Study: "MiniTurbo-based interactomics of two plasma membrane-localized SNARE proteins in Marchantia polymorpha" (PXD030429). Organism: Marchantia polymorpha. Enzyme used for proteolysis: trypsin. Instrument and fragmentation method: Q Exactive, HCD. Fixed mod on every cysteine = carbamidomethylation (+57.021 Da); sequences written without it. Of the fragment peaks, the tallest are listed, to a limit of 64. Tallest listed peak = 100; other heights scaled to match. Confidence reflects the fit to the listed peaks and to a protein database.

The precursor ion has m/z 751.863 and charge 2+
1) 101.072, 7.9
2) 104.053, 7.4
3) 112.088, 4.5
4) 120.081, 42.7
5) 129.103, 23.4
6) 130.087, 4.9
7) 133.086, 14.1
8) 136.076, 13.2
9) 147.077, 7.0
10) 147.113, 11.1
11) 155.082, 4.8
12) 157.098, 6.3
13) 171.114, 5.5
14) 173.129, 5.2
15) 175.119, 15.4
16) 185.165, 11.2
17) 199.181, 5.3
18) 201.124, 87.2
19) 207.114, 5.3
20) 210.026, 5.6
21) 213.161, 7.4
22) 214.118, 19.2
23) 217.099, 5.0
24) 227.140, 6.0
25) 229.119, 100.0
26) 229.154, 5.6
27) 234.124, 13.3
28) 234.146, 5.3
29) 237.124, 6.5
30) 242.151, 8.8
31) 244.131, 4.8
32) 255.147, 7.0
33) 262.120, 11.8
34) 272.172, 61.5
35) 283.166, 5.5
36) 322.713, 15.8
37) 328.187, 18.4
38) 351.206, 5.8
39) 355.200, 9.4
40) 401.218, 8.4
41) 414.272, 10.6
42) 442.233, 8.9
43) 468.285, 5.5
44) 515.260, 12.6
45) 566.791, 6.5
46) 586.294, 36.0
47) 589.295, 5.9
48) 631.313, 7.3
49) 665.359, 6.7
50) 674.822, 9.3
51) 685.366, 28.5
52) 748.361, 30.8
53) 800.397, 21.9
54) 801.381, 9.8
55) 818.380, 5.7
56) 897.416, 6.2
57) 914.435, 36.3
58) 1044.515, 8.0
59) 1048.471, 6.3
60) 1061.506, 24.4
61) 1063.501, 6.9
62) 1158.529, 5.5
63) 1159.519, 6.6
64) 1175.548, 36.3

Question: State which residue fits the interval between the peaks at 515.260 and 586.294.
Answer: Spacing 71.034 -> alanine (A), residue mass 71.037.

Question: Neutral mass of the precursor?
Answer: That works out to 1501.711 Da: (m/z − 1.00728) × 2.

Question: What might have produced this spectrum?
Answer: DLVNFNDVANEPR, 99%

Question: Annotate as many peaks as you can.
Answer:
- 112.088: immonium R-17
- 120.081: immonium F
- 171.114: internal VA
- 175.119: y(1)
- 185.165: internal LV-28
- 201.124: a(2)
- 213.161: internal LV
- 214.118: internal VN
- 229.119: b(2)
- 234.124: internal NF-28
- 255.147: y(2)-17
- 262.120: internal NF
- 272.172: y(2)
- 328.187: b(3)
- 401.218: y(3)
- 442.233: b(4)
- 515.260: y(4)
- 586.294: y(5)
- 589.295: b(5)
- 685.366: y(6)
- 800.397: y(7)
- 818.380: b(7)
- 897.416: y(8)-17
- 914.435: y(8)
- 1061.506: y(9)
- 1158.529: y(10)-17
- 1175.548: y(10)

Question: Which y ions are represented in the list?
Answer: y1, y2, y3, y4, y5, y6, y7, y8, y9 and y10.

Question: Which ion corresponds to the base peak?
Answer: The peak at m/z 229.119 belongs to b(2), i.e. the first 2 residues (DL), charge 1+.

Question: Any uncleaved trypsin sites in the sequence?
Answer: No.